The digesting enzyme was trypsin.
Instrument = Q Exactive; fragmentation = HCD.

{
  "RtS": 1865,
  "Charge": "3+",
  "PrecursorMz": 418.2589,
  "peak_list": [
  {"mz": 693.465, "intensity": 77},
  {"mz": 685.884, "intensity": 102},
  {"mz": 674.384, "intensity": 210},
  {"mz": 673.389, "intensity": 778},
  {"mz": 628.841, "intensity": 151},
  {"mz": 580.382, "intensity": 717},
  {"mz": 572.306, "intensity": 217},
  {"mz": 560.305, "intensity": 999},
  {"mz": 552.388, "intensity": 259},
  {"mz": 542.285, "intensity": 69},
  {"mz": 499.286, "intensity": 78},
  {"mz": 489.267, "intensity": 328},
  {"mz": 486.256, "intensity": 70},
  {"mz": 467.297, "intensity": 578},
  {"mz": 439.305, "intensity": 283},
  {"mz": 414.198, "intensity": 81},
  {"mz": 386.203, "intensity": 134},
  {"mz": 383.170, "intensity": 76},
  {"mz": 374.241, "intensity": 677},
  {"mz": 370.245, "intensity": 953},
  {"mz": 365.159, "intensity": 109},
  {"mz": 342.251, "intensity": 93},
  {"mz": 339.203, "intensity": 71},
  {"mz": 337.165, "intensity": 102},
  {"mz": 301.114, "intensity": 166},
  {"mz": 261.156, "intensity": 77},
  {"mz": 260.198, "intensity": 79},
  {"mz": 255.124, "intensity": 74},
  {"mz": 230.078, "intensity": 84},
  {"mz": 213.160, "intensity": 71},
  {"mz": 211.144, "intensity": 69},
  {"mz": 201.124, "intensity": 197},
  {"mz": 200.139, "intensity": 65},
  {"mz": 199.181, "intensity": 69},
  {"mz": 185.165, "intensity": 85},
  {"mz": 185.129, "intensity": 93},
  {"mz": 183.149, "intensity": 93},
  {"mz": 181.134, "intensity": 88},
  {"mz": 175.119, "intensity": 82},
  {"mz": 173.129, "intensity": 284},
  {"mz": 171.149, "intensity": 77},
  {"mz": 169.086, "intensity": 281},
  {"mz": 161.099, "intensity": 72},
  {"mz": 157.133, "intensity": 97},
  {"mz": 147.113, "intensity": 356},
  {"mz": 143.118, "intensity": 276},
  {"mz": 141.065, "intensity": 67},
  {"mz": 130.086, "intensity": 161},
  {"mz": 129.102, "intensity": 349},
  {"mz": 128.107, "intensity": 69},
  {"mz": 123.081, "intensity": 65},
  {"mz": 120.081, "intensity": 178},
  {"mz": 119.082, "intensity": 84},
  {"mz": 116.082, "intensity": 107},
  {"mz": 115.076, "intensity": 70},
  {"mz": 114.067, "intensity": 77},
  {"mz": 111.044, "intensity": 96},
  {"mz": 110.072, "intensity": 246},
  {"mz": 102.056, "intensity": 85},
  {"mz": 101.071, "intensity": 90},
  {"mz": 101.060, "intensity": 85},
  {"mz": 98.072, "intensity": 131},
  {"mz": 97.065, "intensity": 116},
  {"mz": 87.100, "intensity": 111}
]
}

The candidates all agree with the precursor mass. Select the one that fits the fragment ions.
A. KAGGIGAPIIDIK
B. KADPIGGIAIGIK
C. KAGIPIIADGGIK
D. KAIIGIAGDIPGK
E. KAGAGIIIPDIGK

Option: C; peptide: KAGIPIIADGGIK. Matched fragment ions of the b and y series: 3 for A, 3 for B, 11 for C, 2 for D and 2 for E.

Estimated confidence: almost certain
Annotation: 147.113 -> y1, 260.198 -> y2, 374.241 -> y4, 489.267 -> y5, 560.305 -> y6, 673.389 -> y7, 200.139 -> b2, 370.245 -> b4, 467.297 -> b5, 580.382 -> b6, 693.465 -> b7, 129.102 -> y1-H2O, 130.086 -> y1-NH3, 120.081 -> b3-H2O²⁺, 342.251 -> a4, 439.305 -> a5, 552.388 -> a6, 157.133 -> internal-IA-CO, 183.149 -> internal-IP-CO, 185.129 -> internal-IA, 211.144 -> internal-IP, 230.078 -> internal-DGG, 301.114 -> internal-ADGG, 339.203 -> internal-AGIP